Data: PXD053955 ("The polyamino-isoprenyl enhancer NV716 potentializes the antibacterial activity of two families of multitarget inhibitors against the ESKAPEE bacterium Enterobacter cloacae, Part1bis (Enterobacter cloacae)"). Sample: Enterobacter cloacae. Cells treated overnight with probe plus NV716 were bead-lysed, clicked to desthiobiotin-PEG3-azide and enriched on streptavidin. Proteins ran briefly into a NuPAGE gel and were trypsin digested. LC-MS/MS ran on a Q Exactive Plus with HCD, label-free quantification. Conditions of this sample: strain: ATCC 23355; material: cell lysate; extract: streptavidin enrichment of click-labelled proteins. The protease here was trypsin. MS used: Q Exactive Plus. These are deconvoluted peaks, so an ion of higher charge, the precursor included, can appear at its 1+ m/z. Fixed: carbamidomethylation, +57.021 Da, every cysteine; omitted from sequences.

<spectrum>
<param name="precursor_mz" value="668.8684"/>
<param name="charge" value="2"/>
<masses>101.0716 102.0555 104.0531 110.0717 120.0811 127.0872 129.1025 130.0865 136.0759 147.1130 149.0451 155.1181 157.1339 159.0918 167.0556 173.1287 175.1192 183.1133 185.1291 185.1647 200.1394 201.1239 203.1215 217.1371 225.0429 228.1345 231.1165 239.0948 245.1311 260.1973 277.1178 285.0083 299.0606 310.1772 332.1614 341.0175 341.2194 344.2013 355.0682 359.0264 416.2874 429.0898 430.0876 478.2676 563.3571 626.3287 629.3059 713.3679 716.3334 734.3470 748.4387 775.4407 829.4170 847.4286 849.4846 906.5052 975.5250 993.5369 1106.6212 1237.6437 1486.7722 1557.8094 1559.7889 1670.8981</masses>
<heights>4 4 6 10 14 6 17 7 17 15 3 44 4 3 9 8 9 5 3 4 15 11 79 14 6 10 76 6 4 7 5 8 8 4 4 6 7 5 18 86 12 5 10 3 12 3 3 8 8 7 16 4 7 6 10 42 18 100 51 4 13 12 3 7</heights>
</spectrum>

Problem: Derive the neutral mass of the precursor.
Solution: 1335.722 Da = 2 × (m/z − 1.00728).

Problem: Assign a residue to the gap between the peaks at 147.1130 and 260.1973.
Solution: The difference is 113.0843, which corresponds to leucine or isoleucine (L/I), residue mass 113.0841.

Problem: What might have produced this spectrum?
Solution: {"VMISGTGQFGVIK": "high"}

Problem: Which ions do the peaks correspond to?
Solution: 101.0716 imm(Q); 104.0531 imm(M); 120.0811 imm(F); 129.1025 y1-H2O+; 130.0865 y1-NH3+; 147.1130 y1+; 173.1287 internal-IS-CO; 183.1133 internal-IS-H2O; 201.1239 internal-IS; 203.1215 a2+; 217.1371 internal-MI-CO; 231.1165 b2+; 245.1311 internal-MI; 260.1973 y2+; 332.1614 internal-MIS; 344.2013 b3+; 416.2874 y4+; 563.3571 y5+; 748.4387 y7+; 849.4846 y8+; 906.5052 y9+; 975.5250 y10-H2O+; 993.5369 y10+; 1106.6212 y11+